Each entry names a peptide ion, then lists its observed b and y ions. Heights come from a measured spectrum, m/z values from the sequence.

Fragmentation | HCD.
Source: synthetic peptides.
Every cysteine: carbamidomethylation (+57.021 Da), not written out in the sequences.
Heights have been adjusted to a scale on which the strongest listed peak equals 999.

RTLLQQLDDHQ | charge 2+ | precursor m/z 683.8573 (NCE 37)
147.076 → 224 y1
258.156 → 33 b2
284.135 → 324 y2
306.695 → 40 b5++
370.724 → 23 b6++
371.240 → 84 b3
399.162 → 137 y3
427.266 → 6 b7++
484.324 → 207 b4
514.189 → 72 y4
610.823 → 153 b10++
612.383 → 242 b5
627.273 → 53 y5
740.441 → 216 b6
755.332 → 11 y6
853.525 → 106 b7
883.390 → 7 y7
968.552 → 420 b8
996.474 → 12 y8
1083.579 → 999 b9
1109.559 → 6 y9
1210.606 → 5 y10
1220.638 → 42 b10

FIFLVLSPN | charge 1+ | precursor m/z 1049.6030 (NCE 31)
133.061 → 18 y1
230.114 → 336 y2
261.160 → 913 b2
317.146 → 139 y3
408.228 → 999 b3
521.312 → 452 b4
620.381 → 210 b5
733.465 → 25 b6

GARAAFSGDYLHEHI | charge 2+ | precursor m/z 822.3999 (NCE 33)
269.161 → 999 y2
398.203 → 178 y3
535.262 → 147 y4
623.802 → 439 b12++
688.323 → 582 b13++
756.853 → 525 b14++
811.410 → 161 y6
833.390 → 582 b9
996.453 → 223 b10
1109.537 → 613 b11
1246.596 → 260 b12
1375.639 → 474 b13

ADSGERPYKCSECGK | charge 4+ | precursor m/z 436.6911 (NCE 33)
147.113 → 137 y1
187.071 → 466 b2
204.134 → 249 y2
274.103 → 55 b3
364.165 → 517 y3
370.639 → 123 y6++
434.686 → 70 y7++
471.880 → 72 y11+++
490.887 → 70 y12+++
493.208 → 151 y4
516.218 → 46 y8++
519.898 → 858 y13+++
558.240 → 276 y14+++
564.744 → 98 y9++
580.240 → 732 y5
642.795 → 213 y10++
707.316 → 213 y11++
735.827 → 851 y12++
740.270 → 999 y6
779.343 → 113 y13++
868.365 → 96 y7

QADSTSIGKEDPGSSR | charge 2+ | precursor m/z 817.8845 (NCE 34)
175.119 → 45 y1
200.103 → 28 b2
262.151 → 18 y2
315.130 → 21 b3
402.162 → 7 b4
406.204 → 6 y4
466.725 → 8 y9++
503.257 → 999 y5
523.267 → 13 y10++
566.783 → 16 y11++
590.242 → 4 b6
617.307 → 8 y12++
618.284 → 39 y6
660.823 → 26 y13++
718.337 → 8 y14++
747.327 → 54 y7
753.855 → 6 y15++
875.422 → 32 y8
932.443 → 211 y9
1045.527 → 65 y10
1132.559 → 101 y11
1233.607 → 30 y12
1320.639 → 23 y13
1435.666 → 34 y14

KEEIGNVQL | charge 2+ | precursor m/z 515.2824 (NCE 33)
132.102 → 343 y1
258.145 → 75 b2
260.160 → 176 y2
336.172 → 39 b6++
385.706 → 49 b7++
387.187 → 111 b3
500.271 → 265 b4
557.293 → 171 b5
671.336 → 999 b6
770.404 → 557 b7
898.463 → 130 b8

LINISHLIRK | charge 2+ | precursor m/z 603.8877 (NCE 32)
147.113 → 407 y1
227.175 → 392 b2
303.214 → 505 y2
341.218 → 710 b3
377.240 → 144 y6++
416.298 → 160 y3
433.782 → 109 y7++
454.302 → 54 b4
490.804 → 710 y8++
529.382 → 160 y4
530.835 → 125 b9++
541.334 → 53 b5
547.346 → 395 y9++
666.441 → 330 y5
678.393 → 72 b6
753.473 → 999 y6
791.477 → 83 b7
866.557 → 287 y7
980.600 → 871 y8

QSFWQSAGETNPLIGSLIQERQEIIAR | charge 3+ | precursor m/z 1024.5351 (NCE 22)
175.119 → 44 y1
216.098 → 105 b2
363.166 → 102 b3
549.246 → 230 b4
677.304 → 160 b5
756.928 → 302 y13++
835.373 → 89 b7
918.539 → 215 y16++
975.560 → 77 y17++
1026.084 → 319 y18++
1090.605 → 126 y19++
1119.116 → 999 y20++
1154.635 → 448 y21++
1198.151 → 881 y22++
1262.180 → 460 y23++
1355.220 → 197 y24++

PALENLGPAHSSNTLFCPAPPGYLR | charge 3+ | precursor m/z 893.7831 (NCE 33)
169.097 → 282 b2
175.119 → 57 y1
282.181 → 119 b3
288.203 → 19 y2
303.174 → 30 y5++
351.700 → 265 y6++
411.224 → 118 b4
435.745 → 38 y8++
500.764 → 21 b10++
515.761 → 61 y9++
525.267 → 77 b5
544.280 → 17 b11++
587.796 → 12 b12++
605.341 → 135 y5
638.351 → 72 b6
644.818 → 66 b13++
695.341 → 148 b14++
696.361 → 33 y12++
702.393 → 494 y6
751.884 → 25 b15++
773.430 → 98 y7
825.418 → 28 b16++
863.462 → 19 b9
870.483 → 999 y8
905.433 → 19 b17++
908.944 → 24 y16++
1000.521 → 40 b10
1021.499 → 40 y19++
1030.514 → 316 y9
1078.041 → 22 y20++
1087.553 → 22 b11
1174.585 → 19 b12
1177.582 → 229 y10
1199.584 → 18 y22++
1288.628 → 21 b13
1290.666 → 49 y11
1389.676 → 18 b14
1502.760 → 28 b15
1592.789 → 19 y14
1649.828 → 24 b16
1679.821 → 32 y15

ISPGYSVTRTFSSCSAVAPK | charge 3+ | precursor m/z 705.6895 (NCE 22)
147.113 → 28 y1
201.123 → 578 b2
244.166 → 93 y2
315.203 → 51 y3
355.198 → 36 b4
481.259 → 18 b9++
518.261 → 60 b5
531.783 → 16 b10++
572.340 → 37 y6
605.317 → 39 b11++
655.830 → 36 y12++
755.888 → 73 y14++
799.404 → 321 y15++
819.403 → 23 y8
880.935 → 133 y16++
906.435 → 49 y9
909.446 → 221 y17++
936.451 → 22 b18++
957.973 → 999 y18++
1001.489 → 174 y19++